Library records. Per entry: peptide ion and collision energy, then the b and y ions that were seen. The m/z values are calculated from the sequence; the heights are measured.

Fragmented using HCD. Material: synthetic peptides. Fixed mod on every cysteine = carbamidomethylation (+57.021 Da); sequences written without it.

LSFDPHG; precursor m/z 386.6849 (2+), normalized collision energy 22
201.123 490 b2
213.098 102 y2
310.151 999 y3
330.143 51 y6(2+)
425.178 85 y4
463.219 75 b4
572.246 681 y5
659.278 981 y6

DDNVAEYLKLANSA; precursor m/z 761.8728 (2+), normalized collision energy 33
177.087 165 y2
231.061 284 b2
291.130 86 y3
345.104 999 b3
444.173 284 b4
475.251 32 y5
515.210 78 b5
603.346 310 y6
644.252 72 b6
716.430 147 y7
807.316 60 b7
879.493 175 y8
920.400 33 b8
1008.536 126 y9
1079.573 180 y10
1232.616 28 b11

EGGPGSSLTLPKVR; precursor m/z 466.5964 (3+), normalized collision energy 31
175.119 60 y1
187.071 33 b2
250.171 262 y4(2+)
274.187 34 y2
306.713 47 y5(2+)
357.237 79 y6(2+)
402.282 73 y3
413.779 120 y7(2+)
457.295 275 y8(2+)
499.335 999 y4
500.811 252 y9(2+)
529.322 680 y10(2+)
577.848 215 y11(2+)
606.359 68 y12(2+)
612.419 225 y5
634.870 38 y13(2+)
713.467 457 y6
826.551 93 y7
913.583 77 y8
1000.615 14 y9
1057.636 35 y10

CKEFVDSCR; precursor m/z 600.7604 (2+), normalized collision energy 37
175.119 349 y1
289.133 258 b2
335.150 42 y2
418.175 278 b3
422.182 665 y3
520.745 57 y8(2+)
537.209 321 y4
565.244 34 b4
636.277 326 y5
783.345 876 y6
912.388 999 y7

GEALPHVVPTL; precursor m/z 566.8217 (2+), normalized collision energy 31
132.102 304 y1
187.071 559 b2
233.150 247 y2
258.108 677 b3
330.202 852 y3
352.690 20 b7(2+)
371.193 56 b4
429.271 55 y4
450.751 52 b9(2+)
468.245 26 b5
501.274 13 b10(2+)
605.304 130 b6
665.398 31 y6
704.373 544 b7
762.451 246 y7
803.441 999 b8
875.535 39 y8
900.494 18 b9
946.572 105 y9
1001.541 122 b10

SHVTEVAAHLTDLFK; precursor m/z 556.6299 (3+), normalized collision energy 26
147.113 172 y1
225.098 999 b2
294.181 83 y2
324.167 330 b3
327.166 5 b6(2+)
362.685 26 b7(2+)
398.203 7 b8(2+)
407.265 171 y3
425.214 26 b4
437.245 225 y7(2+)
466.733 252 b9(2+)
472.764 83 y8(2+)
508.282 72 y9(2+)
522.292 20 y4
523.275 95 b10(2+)
554.257 69 b5
557.816 145 y10(2+)
573.799 28 b11(2+)
622.338 87 y11(2+)
623.340 123 y5
631.312 360 b12(2+)
653.325 55 b6
672.862 489 y12(2+)
687.854 108 b13(2+)
722.396 772 y13(2+)
724.362 65 b7
736.424 153 y6
761.388 29 b14(2+)
790.925 5 y14(2+)
795.400 76 b8
873.483 75 y7
932.458 5 b9
944.520 40 y8
1015.557 42 y9
1045.542 3 b10
1114.625 17 y10
1243.668 9 y11
1261.617 5 b12
1374.701 7 b13

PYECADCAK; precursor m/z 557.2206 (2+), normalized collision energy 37
147.113 416 y1
218.150 270 y2
261.123 646 b2
378.181 999 y3
390.166 338 b3
493.208 414 y4
550.197 152 b4
564.245 376 y5
621.234 42 b5
724.275 672 y6
736.261 143 b6
853.318 801 y7
1016.381 904 y8

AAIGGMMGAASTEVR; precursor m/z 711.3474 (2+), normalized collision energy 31
143.081 56 b2
175.119 95 y1
256.166 69 b3
274.187 116 y2
313.187 50 b4
370.208 50 b5
403.230 28 y3
461.227 31 y9(2+)
501.249 81 b6
504.278 51 y4
526.747 14 y10(2+)
583.768 14 y12(2+)
591.310 173 y5
632.289 17 b7
640.310 58 y13(2+)
662.347 278 y6
689.311 26 b8
733.384 179 y7
760.348 12 b9
790.405 999 y8
921.446 675 y9
1052.486 159 y10
1109.508 273 y11
1166.529 669 y12
1279.613 51 y13

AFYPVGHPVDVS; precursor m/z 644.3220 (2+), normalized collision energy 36
106.050 152 y1
205.118 82 y2
219.113 999 b2
320.145 28 y3
382.176 50 b3
419.214 23 y4
453.738 109 y9(2+)
516.266 584 y5
635.319 133 b6
653.325 89 y6
710.347 224 y7
772.378 44 b7
809.415 130 y8
906.468 860 y9
1069.531 138 y10
1083.526 90 b10